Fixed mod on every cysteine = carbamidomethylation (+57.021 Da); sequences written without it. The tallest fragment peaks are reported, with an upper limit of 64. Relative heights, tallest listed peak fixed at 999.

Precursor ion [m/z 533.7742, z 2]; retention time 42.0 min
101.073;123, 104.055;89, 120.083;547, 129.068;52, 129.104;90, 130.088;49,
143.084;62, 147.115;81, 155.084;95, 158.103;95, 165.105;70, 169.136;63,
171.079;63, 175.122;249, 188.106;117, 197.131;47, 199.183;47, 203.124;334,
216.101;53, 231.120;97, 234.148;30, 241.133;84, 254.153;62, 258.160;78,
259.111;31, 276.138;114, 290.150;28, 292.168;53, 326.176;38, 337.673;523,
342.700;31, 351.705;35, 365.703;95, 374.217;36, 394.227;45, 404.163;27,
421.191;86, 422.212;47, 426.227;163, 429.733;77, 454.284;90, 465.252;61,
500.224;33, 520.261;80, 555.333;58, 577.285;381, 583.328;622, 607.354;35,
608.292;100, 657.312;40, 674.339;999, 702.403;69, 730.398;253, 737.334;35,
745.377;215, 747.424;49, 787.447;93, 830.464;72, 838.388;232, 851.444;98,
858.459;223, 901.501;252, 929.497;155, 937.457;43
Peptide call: NTPM(ox)LEAFK, 90%
Mods: oxidation on M4
Matched intensity: 17%
From protein: Cell division protein FtsZ (ftsZ, A0A1D2K4K9)
Species: Brochothrix thermosphacta
Marked peaks:
104.055 imm. M
120.083 imm. F
129.104 y1-H2O
130.088 y1-NH3
147.115 y1
188.106 a2
216.101 b2
394.227 y7-CH4SO++
426.227 y7++
607.354 y5
787.447 y7-CH4SO
851.444 y7

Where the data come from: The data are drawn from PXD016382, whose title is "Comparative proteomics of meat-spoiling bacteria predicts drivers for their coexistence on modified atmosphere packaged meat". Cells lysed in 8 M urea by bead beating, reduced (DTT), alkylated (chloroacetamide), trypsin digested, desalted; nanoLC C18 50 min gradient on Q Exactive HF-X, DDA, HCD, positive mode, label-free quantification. Conditions of this sample: material: bacterial cells; medium: meat simulation medium; time: exponential growth phase. The proteins underwent trypsin digestion. Instrument: Q Exactive HF-X, HCD.